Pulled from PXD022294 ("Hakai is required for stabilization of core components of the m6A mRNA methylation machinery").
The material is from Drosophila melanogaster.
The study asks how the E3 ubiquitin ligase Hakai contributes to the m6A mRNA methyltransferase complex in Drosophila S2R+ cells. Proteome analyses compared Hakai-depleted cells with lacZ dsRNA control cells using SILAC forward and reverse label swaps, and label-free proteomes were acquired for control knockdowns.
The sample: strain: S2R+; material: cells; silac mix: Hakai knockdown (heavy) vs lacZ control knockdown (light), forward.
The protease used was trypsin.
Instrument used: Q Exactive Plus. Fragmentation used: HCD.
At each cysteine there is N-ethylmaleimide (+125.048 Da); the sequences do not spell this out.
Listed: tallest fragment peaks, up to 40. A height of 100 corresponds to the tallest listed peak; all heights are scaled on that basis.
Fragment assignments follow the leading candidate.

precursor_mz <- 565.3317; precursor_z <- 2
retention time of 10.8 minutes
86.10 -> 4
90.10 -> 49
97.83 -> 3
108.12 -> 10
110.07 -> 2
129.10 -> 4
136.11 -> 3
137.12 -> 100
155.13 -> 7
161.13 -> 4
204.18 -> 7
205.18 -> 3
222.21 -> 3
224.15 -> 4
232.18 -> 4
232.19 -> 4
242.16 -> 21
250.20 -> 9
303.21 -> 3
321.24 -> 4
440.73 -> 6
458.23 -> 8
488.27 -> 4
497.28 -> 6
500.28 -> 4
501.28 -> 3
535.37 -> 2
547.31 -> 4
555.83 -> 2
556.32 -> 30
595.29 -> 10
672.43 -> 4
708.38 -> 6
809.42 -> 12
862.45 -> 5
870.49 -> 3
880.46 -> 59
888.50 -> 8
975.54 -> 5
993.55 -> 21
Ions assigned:
ion	m/z
y1-18	137.12
y8	880.46
precursor-18^2	556.32
y2	242.16
y9	993.55
y7	809.42
y5	595.29
b2	250.20
b8	888.50
y4	458.23
y1	155.13
y6	708.38
y9^2	497.28
y8^2	440.73
b9	975.54
y8-18	862.45
immonium L/I	86.10
b3	321.24
b2-18	232.19
b9^2	488.27
b6	672.43
y2-18	224.15
a2	222.21
b8-18	870.49
immonium H	110.07
b5	535.37
Potential peptides:
#1 K(+8)IATLHSESK(+8) (very high)
Molecular formula: C36[13C]12H84N10[15N]4O16
Theoretical neutral mass: 1128.6474 Da
Mass error: +1.3 ppm
Explained intensity: 77%
Backbone bonds with an ion: 8 of 9
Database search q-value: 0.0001
Source protein: Dolichyl-diphosphooligosaccharide--protein glycosyltransferase subunit 2 (OstDelta, Q7K110)
Residues: 73-82
Taxon: Drosophila melanogaster